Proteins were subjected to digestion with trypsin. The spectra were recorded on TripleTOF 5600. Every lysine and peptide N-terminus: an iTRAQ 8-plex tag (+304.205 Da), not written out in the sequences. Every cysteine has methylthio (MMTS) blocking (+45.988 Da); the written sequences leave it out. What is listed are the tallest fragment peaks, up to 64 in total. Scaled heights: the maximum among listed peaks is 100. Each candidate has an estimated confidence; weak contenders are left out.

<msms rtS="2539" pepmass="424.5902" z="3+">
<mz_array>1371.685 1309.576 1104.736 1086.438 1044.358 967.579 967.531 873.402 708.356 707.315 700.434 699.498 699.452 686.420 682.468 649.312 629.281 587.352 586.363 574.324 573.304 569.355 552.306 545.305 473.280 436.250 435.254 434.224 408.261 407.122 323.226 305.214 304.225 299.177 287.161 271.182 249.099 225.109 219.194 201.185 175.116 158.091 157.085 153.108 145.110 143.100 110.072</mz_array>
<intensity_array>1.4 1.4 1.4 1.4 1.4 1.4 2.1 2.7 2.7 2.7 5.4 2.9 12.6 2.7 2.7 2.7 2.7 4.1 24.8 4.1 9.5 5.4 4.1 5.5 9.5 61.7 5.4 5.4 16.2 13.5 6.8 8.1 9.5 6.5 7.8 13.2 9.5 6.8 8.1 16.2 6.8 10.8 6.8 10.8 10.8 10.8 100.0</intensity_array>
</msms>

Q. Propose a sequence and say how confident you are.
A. MHLLGQLR
Certainty: confident

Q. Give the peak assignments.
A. imm H at 110.072; y1-NH3 at 158.091; y1 at 175.116; b2++ at 287.161; a1 at 408.261; b1 at 436.250; y4 at 473.280; a2 at 545.305; b2 at 573.304; y5 at 586.363; y6 at 699.452; b6-NH3 at 967.531